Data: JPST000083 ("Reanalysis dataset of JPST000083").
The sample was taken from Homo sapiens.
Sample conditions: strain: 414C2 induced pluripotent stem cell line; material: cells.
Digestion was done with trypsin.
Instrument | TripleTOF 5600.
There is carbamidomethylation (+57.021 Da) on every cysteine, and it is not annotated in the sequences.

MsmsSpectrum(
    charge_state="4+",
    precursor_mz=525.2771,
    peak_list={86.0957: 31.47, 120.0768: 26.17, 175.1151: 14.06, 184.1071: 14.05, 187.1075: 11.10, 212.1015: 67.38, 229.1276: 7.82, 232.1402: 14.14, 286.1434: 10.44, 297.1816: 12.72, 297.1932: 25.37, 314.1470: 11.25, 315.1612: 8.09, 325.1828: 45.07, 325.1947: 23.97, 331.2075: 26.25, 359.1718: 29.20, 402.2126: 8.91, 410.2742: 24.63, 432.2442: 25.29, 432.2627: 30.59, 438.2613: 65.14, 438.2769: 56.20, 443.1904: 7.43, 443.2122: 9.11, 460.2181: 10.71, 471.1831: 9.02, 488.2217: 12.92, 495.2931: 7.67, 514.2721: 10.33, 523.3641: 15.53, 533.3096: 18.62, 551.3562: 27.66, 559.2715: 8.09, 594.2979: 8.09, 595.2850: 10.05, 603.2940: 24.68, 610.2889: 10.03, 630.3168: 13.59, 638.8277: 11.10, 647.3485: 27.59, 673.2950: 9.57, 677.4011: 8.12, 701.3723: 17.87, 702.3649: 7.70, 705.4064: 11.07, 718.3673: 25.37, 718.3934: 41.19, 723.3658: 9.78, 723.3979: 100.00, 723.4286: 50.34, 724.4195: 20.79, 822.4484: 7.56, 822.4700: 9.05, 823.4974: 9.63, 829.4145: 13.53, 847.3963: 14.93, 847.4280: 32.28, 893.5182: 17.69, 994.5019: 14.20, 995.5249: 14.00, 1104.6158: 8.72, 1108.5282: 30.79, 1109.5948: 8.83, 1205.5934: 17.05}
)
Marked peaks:
y2 +GR: 232.1402
y3 +V: 331.2075
y4 +T: 432.2627
y5 +T: 533.3096
y6 +N: 647.3485
y7 +A: 718.3934
y8 +E: 847.4280
y9 +F: 994.5019
y10 +N: 1108.5282
y11 +P: 1205.5934
y11^2+: 603.2940
y12^2+ +A: 638.8277
b3 +PGG: 212.1015
b4 +L: 325.1828
b5 +L: 438.2769
b6 +L: 551.3562
b8 +GD: 723.3979
b9 +V: 822.4700
b10 +A: 893.5182
b12 +PN: 1104.6158
y6-NH3: 630.3168
y8-H2O: 829.4145
y11-H2O^2+: 594.2979
b8-H2O: 705.4064
a3: 184.1071
a4: 297.1932
a5: 410.2742
a6: 523.3641
PNF internal: 359.1718
PNFEAN internal: 673.2950
imm L/I: 86.0957
Matches:
1) PGGLLLGDVAPNFEANTTVGR	0.99
Molecular formula: C92H148N26O30 | Monoisotopic mass: 2097.0855 Da | Matched intensity: 61% | Backbone bonds with an ion: 16 of 20 | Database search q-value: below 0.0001 | Protein's organism: Homo sapiens | Measured neutral mass: 2097.079 Da